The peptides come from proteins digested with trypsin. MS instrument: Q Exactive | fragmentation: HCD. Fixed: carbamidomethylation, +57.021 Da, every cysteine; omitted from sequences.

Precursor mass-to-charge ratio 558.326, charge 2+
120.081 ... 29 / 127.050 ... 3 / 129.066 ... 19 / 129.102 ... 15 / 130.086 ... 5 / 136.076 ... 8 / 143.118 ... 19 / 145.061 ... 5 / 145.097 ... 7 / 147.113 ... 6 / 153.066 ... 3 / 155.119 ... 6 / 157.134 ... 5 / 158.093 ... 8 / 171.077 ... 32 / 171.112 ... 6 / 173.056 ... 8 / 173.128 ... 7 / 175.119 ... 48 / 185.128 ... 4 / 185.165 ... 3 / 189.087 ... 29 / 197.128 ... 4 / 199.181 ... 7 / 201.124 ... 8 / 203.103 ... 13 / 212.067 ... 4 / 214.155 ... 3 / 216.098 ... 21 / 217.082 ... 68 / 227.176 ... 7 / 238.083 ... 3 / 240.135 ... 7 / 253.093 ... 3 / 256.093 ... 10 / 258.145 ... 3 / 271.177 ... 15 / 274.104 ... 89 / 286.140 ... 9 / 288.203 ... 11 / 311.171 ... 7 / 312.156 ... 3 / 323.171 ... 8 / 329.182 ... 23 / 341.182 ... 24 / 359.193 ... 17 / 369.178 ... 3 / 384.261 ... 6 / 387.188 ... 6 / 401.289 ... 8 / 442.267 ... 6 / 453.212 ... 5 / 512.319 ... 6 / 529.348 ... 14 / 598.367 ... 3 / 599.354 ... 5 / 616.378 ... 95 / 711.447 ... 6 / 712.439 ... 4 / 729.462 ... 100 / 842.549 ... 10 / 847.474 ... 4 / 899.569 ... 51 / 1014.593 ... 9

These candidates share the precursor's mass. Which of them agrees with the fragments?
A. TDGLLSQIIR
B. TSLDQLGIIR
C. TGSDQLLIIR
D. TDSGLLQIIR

Selected: A, TDGLLSQIIR.

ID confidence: 0.99
Labelled peaks: {"y1": 175.119, "y2": 288.203, "y3": 401.289, "y4": 529.348, "y5": 616.378, "y6": 729.462, "y7": 842.549, "y8": 899.569, "y9": 1014.593, "b2": 217.082, "b3": 274.104, "b4": 387.188, "y1-NH3": 158.093, "y2-NH3": 271.177, "y3-NH3": 384.261, "y4-NH3": 512.319, "y5-H2O": 598.367, "y5-NH3": 599.354, "y6-H2O": 711.447, "y6-NH3": 712.439, "b3-H2O": 256.093, "b4-H2O": 369.178, "a2": 189.087, "a4": 359.193, "int(GL-CO)": 143.118, "int(DG-CO)": 145.061, "int(GL)": 171.112, "int(DG)": 173.056, "int(LS-CO)": 173.128, "int(LL-CO)": 199.181, "int(LS)": 201.124, "int(SQ)": 216.098, "int(LL)": 227.176, "int(DGL)": 286.140, "int(LSQ-H2O)": 311.171, "int(LSQ)": 329.182, "int(LLSQ)": 442.267}